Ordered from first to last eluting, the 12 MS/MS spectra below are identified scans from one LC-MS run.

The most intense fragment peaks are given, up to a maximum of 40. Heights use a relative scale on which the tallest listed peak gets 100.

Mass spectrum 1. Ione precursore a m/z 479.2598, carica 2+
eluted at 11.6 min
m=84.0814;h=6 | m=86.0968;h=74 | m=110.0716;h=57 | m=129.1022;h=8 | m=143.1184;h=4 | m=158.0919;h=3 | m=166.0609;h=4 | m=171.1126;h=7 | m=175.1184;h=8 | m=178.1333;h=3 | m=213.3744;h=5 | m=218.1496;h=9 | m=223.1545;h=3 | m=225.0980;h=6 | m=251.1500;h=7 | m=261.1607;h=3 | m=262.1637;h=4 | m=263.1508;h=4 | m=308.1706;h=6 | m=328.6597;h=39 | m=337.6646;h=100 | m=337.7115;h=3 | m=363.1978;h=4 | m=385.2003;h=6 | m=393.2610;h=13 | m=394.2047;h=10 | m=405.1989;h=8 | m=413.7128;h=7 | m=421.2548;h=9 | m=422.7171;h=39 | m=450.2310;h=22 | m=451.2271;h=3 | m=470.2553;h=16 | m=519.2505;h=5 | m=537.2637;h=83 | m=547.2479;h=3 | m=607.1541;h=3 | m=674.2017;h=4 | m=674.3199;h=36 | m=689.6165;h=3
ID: LGIHSSSTR
Probability: 99%
Modifications: none | Chemical formula: C39H68N14O14 | Calculated mass: 956.5039 Da | Precursor error: +1.2 ppm | Intensity explained: 88%
Peak annotations:
y1	175.1184
y3	363.1978
y4	450.2310
y5	537.2637
y6	674.3199
y6++	337.6646
y7++	394.2047
y8++	422.7171
b2	171.1126
b4	421.2548
y1-NH3	158.0919
y5-H2O	519.2505
y6-H2O++	328.6597
y7-H2O++	385.2003
y8-H2O++	413.7128
a2	143.1184
a4	393.2610
precursor-H2O++	470.2553
int. IH-CO	223.1545
int. HS	225.0980
int. IH	251.1500
int. GIH	308.1706
imm. L/I	86.0968
imm. H	110.0716

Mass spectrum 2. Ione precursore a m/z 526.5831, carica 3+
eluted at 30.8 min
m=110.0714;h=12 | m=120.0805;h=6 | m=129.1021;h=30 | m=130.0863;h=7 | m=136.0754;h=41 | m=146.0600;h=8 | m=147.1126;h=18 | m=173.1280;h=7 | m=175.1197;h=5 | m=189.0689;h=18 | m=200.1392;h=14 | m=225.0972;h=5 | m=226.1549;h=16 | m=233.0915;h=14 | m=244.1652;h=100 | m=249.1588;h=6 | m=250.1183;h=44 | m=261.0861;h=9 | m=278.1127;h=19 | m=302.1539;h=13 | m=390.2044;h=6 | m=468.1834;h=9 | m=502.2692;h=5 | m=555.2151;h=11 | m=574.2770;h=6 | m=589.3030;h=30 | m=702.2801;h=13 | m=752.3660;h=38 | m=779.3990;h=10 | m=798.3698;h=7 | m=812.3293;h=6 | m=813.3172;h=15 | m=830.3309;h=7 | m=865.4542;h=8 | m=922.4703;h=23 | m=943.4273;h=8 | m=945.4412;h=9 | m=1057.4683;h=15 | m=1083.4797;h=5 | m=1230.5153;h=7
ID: NYNIQFSHSQDPK
Probability: 99%
Modifications: none | Chemical formula: C69H100N20O23 | Calculated mass: 1576.7270 Da | Precursor error: +0.3 ppm | Intensity explained: 54%
Peak annotations:
y1	147.1126
y2	244.1652
y5	574.2770
y7	798.3698
y8	945.4412
b2	278.1127
y1-H2O	129.1021
y1-NH3	130.0863
y2-H2O	226.1549
b2-NH3	261.0861
a2	250.1183
int. SH	225.0972
int. HSQD	468.1834
imm. H	110.0714
imm. F	120.0805
imm. Y	136.0754

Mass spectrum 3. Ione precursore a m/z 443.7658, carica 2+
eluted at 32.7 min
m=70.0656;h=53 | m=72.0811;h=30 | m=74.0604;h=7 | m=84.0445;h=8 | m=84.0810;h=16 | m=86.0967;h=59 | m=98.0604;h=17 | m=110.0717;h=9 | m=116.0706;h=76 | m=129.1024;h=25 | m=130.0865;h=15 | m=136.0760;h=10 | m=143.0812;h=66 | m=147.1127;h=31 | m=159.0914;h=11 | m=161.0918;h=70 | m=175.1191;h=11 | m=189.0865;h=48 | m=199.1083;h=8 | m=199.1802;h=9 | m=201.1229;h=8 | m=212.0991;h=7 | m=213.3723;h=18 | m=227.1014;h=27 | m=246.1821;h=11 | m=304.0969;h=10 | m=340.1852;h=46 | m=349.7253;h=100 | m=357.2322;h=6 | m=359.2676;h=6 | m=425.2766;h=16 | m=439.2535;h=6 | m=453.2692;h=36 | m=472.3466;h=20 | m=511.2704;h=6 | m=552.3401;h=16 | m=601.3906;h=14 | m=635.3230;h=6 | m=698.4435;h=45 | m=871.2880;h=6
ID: STPELIVK
Probability: 99%
Modifications: none | Chemical formula: C40H71N9O13 | Calculated mass: 885.5171 Da | Precursor error: -0.1 ppm | Intensity explained: 70%
Peak annotations:
y1	147.1127
y2	246.1821
y3	359.2676
y4	472.3466
y5	601.3906
y6	698.4435
y6++	349.7253
b2	189.0865
y1-H2O	129.1024
y1-NH3	130.0865
a2	161.0918
int. TP	199.1083
int. PE	227.1014
int. PEL	340.1852
int. PELI	453.2692
int. PELIV	552.3401
imm. P	70.0656
imm. V	72.0811
imm. T	74.0604
imm. E-H2O	84.0445
imm. K-NH3	84.0810
imm. L/I	86.0967

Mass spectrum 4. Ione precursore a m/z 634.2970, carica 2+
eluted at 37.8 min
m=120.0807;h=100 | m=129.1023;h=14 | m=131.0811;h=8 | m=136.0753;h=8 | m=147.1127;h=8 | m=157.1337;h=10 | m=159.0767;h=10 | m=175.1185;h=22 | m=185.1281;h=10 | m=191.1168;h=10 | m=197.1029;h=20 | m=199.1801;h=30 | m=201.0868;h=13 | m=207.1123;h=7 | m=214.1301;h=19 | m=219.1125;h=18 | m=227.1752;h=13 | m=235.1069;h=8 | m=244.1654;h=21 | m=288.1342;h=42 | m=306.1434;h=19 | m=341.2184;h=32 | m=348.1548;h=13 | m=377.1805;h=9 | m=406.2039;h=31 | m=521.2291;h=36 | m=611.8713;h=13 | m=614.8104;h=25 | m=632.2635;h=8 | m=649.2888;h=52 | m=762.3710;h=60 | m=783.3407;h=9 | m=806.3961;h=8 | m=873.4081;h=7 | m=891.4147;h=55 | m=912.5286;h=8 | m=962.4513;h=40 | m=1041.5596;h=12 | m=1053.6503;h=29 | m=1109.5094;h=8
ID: ASFAELQDSSGR
Probability: 99%
Modifications: none | Chemical formula: C52H82N16O21 | Calculated mass: 1266.5840 Da | Precursor error: -3.6 ppm | Intensity explained: 69%
Peak annotations:
y1	175.1185
y4	406.2039
y5	521.2291
y6	649.2888
y7	762.3710
y8	891.4147
y9	962.4513
y10	1109.5094
b2	159.0767
b3	306.1434
b4	377.1805
y2-H2O	214.1301
y6-NH3	632.2635
y8-H2O	873.4081
b3-H2O	288.1342
a2	131.0811
int. FA-CO	191.1168
int. AE	201.0868
int. SF-CO	207.1123
int. FA	219.1125
int. SF	235.1069
int. FAE	348.1548
imm. F	120.0807

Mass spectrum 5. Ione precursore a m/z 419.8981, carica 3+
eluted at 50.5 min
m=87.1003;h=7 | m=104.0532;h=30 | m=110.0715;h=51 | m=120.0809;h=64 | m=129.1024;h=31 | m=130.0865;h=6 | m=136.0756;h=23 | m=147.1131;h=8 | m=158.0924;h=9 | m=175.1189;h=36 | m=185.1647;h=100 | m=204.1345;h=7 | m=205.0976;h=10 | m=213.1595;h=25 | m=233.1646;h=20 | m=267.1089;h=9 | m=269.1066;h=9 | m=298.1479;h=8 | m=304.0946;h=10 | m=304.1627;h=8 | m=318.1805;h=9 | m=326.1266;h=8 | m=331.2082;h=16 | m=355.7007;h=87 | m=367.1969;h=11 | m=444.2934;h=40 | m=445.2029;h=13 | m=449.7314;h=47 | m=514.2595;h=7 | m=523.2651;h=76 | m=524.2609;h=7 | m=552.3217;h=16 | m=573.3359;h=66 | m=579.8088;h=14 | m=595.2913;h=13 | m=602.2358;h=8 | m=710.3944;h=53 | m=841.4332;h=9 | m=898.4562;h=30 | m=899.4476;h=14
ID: VLFGMHELGVR
Probability: 99%
Modifications: none | Chemical formula: C57H92N16O14S | Calculated mass: 1256.6700 Da | Precursor error: +2.0 ppm | Intensity explained: 79%
Peak annotations:
y1	175.1189
y3	331.2082
y4	444.2934
y5	573.3359
y6	710.3944
y6++	355.7007
y7	841.4332
y8	898.4562
y8++	449.7314
y9++	523.2651
y10++	579.8088
b2	213.1595
y1-NH3	158.0924
y9-H2O++	514.2595
a2	185.1647
int. FG	205.0976
int. HE	267.1089
int. MH	269.1066
int. LFG	318.1805
int. GMH	326.1266
imm. M	104.0532
imm. H	110.0715
imm. F	120.0809

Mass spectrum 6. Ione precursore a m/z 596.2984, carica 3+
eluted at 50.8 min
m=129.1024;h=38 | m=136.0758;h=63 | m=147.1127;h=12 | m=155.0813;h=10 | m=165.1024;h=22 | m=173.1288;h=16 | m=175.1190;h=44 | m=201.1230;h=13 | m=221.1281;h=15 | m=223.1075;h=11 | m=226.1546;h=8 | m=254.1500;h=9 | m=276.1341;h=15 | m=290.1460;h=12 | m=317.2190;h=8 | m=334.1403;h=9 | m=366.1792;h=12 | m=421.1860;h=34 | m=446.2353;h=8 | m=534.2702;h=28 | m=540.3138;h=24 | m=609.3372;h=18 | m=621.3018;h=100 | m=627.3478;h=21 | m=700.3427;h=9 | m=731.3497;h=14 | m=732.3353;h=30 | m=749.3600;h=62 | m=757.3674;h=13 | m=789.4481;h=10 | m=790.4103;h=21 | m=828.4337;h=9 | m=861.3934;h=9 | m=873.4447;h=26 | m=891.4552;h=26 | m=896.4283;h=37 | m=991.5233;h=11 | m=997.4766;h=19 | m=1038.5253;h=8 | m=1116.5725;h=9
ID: KASPGVSYTFQSLMDR
Probability: 99%
Modifications: none | Chemical formula: C78H123N21O25S | Calculated mass: 1785.8720 Da | Precursor error: +0.8 ppm | Intensity explained: 79%
Peak annotations:
y1	175.1190
y2	290.1460
y3	421.1860
y4	534.2702
y5	621.3018
y6	749.3600
y7	896.4283
y8	997.4766
b5++	221.1281
b6	540.3138
b7	627.3478
b8	790.4103
b9	891.4552
b9++	446.2353
b10	1038.5253
y6-H2O	731.3497
y6-NH3	732.3353
y6-H2O++	366.1792
b7-H2O	609.3372
b9-H2O	873.4447
int. PG	155.0813
int. SL-CO	173.1288
int. SL	201.1230
int. PGV	254.1500
int. FQ	276.1341
imm. Y	136.0758

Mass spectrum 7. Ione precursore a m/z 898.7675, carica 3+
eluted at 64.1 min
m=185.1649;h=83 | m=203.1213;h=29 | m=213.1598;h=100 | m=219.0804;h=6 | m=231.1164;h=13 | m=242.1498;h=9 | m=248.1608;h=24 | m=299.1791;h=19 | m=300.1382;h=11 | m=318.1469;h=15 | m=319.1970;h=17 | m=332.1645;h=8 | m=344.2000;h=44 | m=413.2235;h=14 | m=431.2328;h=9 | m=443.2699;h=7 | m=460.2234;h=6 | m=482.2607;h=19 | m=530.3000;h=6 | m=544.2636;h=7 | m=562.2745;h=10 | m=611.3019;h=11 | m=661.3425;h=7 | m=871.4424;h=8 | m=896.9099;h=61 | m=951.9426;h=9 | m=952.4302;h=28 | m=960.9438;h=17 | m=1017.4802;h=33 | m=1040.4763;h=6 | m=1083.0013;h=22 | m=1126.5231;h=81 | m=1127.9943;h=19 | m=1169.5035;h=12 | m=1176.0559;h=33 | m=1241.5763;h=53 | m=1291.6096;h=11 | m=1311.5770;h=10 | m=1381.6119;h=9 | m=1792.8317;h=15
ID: IVMVSMLQPTGRPDENWEEYATK
Probability: 99%
Modifications: none | Chemical formula: C118H184N30O38S2 | Calculated mass: 2693.2829 Da | Precursor error: -0.8 ppm | Intensity explained: 88%
Peak annotations:
y2	248.1608
y3	319.1970
y4	482.2607
y5	611.3019
y8	1040.4763
y9	1169.5035
y15	1792.8317
y15++	896.9099
y16++	960.9438
y17++	1017.4802
y18++	1083.0013
y19++	1126.5231
y20++	1176.0559
y21++	1241.5763
b2	213.1598
b3	344.2000
b4	443.2699
b5	530.3000
b6	661.3425
y16-H2O++	951.9426
y16-NH3++	952.4302
a2	185.1649
int. VM-CO	203.1213
int. SM	219.0804
int. VM	231.1164
int. LQ	242.1498
int. MVS-H2O	300.1382
int. MVS	318.1469
int. SML	332.1645
int. VSML	431.2328
int. SMLQ	460.2234

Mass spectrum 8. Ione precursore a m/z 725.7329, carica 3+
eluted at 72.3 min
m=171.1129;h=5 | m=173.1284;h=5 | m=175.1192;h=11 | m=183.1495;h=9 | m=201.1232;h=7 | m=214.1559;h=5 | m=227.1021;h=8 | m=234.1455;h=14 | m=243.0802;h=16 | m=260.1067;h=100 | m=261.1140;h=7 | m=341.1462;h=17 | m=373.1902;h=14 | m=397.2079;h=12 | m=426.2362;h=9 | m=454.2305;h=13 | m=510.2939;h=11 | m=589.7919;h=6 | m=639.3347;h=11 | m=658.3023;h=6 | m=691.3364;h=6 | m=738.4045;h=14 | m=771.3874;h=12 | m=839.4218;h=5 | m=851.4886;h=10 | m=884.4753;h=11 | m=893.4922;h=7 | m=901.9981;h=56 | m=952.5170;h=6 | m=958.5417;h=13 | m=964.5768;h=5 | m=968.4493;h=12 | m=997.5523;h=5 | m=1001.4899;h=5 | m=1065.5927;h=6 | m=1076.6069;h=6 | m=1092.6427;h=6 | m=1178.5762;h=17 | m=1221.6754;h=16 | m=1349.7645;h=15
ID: MQIPENIKEQLIVELYSK
Probability: 99%
Modifications: none | Chemical formula: C98H163N23O30S | Calculated mass: 2174.1657 Da | Precursor error: +5.1 ppm | Intensity explained: 69%
Peak annotations:
y2	234.1455
y3	397.2079
y4	510.2939
y5	639.3347
y6	738.4045
y7	851.4886
y8	964.5768
y9	1092.6427
y10	1221.6754
y11	1349.7645
y15++	901.9981
y16++	958.5417
b2	260.1067
b3	373.1902
y15-NH3++	893.4922
b2-NH3	243.0802
int. PE	227.1021
int. PEN	341.1462
int. IPEN	454.2305

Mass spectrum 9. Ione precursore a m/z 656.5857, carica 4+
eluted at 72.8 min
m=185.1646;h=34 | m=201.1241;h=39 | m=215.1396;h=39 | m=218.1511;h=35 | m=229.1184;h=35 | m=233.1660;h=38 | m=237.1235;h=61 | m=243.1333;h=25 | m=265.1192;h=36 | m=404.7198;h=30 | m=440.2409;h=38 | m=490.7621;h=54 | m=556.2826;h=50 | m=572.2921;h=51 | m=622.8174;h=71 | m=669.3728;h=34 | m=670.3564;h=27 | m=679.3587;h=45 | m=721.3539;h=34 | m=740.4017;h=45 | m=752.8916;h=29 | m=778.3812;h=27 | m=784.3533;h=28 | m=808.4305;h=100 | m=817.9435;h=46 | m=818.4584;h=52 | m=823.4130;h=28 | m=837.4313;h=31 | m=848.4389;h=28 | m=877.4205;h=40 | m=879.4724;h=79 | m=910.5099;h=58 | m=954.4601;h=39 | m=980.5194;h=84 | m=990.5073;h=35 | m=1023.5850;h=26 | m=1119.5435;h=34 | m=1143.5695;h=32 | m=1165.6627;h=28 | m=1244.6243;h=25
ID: VKEYLDELEFLTYTAGGEVYKR
Probability: 90%
Modifications: none | Chemical formula: C121H183N27O38 | Calculated mass: 2622.3217 Da | Precursor error: -3.1 ppm | Intensity explained: 60%
Peak annotations:
y7	808.4305
y7++	404.7198
y8	879.4724
y8++	440.2409
y9	980.5194
y9++	490.7621
y10	1143.5695
y10++	572.2921
y11	1244.6243
y11++	622.8174
y12++	679.3587
y13++	752.8916
b7	877.4205
b8	990.5073
b9	1119.5435
y12-H2O++	670.3564
int. LD-CO	201.1241
int. LT	215.1396
int. LD	229.1184
int. TY-CO	237.1235
int. EL	243.1333
int. TY	265.1192

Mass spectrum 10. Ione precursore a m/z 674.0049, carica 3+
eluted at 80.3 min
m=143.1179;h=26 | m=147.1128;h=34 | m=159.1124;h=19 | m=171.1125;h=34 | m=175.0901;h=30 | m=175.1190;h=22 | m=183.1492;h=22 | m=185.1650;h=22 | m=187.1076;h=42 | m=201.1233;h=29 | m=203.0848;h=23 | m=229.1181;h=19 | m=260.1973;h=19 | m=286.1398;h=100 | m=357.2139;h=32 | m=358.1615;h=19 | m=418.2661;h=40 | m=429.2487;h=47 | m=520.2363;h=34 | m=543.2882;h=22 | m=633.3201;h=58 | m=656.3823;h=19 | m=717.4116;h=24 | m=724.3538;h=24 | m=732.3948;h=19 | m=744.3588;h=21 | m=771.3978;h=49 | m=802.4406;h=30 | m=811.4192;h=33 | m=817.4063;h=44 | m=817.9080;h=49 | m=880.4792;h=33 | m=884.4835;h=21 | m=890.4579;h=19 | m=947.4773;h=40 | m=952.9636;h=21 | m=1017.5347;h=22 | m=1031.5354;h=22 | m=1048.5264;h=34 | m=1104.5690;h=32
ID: VAEDENFLAFLDINPNAK
Probability: 90%
Modifications: none | Chemical formula: C91H138N22O30 | Calculated mass: 2018.9949 Da | Precursor error: -1.0 ppm | Intensity explained: 21%
Peak annotations:
y1	147.1128
y4	429.2487
y5	543.2882
y7	771.3978
y8	884.4835
b2	171.1125
y2-NH3	201.1233
a2	143.1179
Another precursor seems to contribute: LGDVSVDDLSHYAIDGTIK, 3+, precursor 673.34. Ions: y2 260.1973, b3 286.1398, y4 418.2661, y7 717.4116, y8 880.4792, y9 1017.5347, y10 1104.5690

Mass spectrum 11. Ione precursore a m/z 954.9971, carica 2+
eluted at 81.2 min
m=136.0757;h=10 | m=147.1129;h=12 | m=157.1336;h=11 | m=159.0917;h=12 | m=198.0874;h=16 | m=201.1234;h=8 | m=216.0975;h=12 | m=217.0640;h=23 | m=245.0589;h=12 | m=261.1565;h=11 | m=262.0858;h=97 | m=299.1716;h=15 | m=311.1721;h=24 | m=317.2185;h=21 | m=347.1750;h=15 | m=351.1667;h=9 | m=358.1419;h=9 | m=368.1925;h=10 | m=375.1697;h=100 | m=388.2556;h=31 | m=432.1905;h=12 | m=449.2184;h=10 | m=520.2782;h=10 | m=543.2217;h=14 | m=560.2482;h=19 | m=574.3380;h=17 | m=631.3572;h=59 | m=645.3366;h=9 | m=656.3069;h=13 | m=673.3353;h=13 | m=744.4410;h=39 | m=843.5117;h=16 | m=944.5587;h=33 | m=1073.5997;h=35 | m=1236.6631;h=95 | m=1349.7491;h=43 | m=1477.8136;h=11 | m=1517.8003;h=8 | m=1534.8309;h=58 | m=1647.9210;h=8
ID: M(ox)NIGQIYETVLGWAGLK
Probability: 99%
Modifications: oxidation on M1 | Chemical formula: C87H137N21O25S | Calculated mass: 1907.9815 Da | Precursor error: -1.0 ppm | Intensity explained: 91%
Peak annotations:
y1	147.1129
y3	317.2185
y4	388.2556
y5	574.3380
y6	631.3572
y7	744.4410
y8	843.5117
y9	944.5587
y10	1073.5997
y11	1236.6631
y12	1349.7491
y13	1477.8136
y14	1534.8309
y15	1647.9210
b2	262.0858
b3	375.1697
b4	432.1905
b5	560.2482
b6	673.3353
y14-NH3	1517.8003
b2-CH4SO	198.0874
b2-NH3	245.0589
b3-CH4SO	311.1721
b3-NH3	358.1419
b4-CH4SO	368.1925
b5-NH3	543.2217
b6-NH3	656.3069
a3	347.1750
a6	645.3366
int. TV	201.1234
int. IGQ	299.1716
imm. Y	136.0757
imm. W	159.0917

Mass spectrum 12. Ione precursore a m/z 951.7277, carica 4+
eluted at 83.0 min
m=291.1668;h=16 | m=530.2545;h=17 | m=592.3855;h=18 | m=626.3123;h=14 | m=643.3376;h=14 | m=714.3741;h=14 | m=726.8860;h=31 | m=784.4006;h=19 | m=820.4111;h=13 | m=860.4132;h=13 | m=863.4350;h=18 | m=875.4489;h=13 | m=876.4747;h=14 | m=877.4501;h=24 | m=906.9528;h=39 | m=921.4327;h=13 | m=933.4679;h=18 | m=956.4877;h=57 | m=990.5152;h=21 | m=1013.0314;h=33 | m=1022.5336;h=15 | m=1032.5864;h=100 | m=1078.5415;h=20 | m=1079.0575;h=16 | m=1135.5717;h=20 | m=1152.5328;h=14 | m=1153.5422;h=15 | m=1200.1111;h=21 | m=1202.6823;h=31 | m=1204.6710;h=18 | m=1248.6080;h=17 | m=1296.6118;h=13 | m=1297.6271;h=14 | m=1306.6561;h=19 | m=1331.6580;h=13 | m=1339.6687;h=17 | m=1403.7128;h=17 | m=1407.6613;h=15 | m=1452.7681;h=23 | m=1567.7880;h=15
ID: AASSNVLAYLADNVENM(ox)IVSSADLSNSDKTDGFLKK
Probability: 90%
Modifications: oxidation on M17 | Chemical formula: C162H263N43O60S | Calculated mass: 3802.8571 Da | Precursor error: +6.5 ppm | Intensity explained: 49%
Peak annotations:
y5	592.3855
y12	1339.6687
y13	1452.7681
y13++	726.8860
y14	1567.7880
y14++	784.4006
y16++	863.4350
y17++	906.9528
y18++	956.4877
y19++	1013.0314
y26++	1407.6613
b6	530.2545
b7	643.3376
b8	714.3741
b9	877.4501
b10	990.5152
y23-H2O++	1248.6080
b7-NH3	626.3123
b9-NH3	860.4132

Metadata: Derived from Maribacter sp. MAR_2009_72. Sample details: strain: MAR_2009_72 (DSM 29384); material: cells; medium: HaHa_100V with 0.3 g/L casamino acids; treatment: galactose; dose: 2 g/L; time: harvest at OD600 0.25. Proteins were subjected to digestion with trypsin. Data were collected with HCD fragmentation on Q Exactive HF.